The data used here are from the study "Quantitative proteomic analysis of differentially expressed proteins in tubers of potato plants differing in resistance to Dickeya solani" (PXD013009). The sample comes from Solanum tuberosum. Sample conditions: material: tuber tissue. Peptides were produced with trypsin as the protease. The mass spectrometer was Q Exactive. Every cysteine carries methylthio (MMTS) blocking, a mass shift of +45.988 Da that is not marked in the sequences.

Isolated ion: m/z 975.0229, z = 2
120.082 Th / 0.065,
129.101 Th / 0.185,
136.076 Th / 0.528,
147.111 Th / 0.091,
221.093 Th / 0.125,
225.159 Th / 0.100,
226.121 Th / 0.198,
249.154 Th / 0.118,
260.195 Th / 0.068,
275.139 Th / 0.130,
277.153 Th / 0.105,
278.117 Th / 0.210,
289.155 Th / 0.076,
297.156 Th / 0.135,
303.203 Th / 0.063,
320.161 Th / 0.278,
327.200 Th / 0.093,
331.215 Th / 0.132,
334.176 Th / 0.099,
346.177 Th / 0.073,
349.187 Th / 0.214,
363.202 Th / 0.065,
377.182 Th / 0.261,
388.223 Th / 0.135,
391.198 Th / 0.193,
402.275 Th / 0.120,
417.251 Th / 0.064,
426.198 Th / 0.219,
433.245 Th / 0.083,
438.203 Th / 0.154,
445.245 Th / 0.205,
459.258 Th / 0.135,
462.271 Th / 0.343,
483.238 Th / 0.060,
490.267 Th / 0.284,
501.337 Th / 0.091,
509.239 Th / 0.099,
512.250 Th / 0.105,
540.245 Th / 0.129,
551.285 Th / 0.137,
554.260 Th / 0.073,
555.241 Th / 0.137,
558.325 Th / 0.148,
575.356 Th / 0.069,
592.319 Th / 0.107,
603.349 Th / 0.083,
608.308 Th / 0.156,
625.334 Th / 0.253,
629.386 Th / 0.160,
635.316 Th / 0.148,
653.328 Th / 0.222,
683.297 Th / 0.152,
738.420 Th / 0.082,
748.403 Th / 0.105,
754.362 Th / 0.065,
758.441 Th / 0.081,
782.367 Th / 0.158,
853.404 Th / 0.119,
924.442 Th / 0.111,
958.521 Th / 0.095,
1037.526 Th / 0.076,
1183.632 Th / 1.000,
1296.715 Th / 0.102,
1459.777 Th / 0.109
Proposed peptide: LGYGVYIPQAEEGAVAALK, probability 0.99
Modifications: none
Formula: C90H141N21O27
Calculated monoisotopic mass: 1948.0306 Da
Precursor error: +0.3 ppm
Share of listed intensity explained: 55%
Cleavages seen: 11 of 18
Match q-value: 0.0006
Order not shown by the fragments: L1-Y3, P8-Q9, A10-E11, E12-A14
Peak assignments:
y1 147.111
y2 260.195
y4 402.275
y5 501.337
y8 758.441
y10 958.521
y12 1183.632
y12 2+ 592.319
y13 1296.715
y14 1459.777
b3 334.176
b4 391.198
b5 490.267
b6 653.328
y1-H2O 129.101
b6-H2O 635.316
b7-H2O 748.403
a4 363.202
a5 462.271
a6 625.334
internal PQA 297.156
internal YGV 320.161
internal GYGV 377.182
internal PQAE 426.198
internal GVYI 433.245
internal PQAEE 555.241
Y immonium 136.076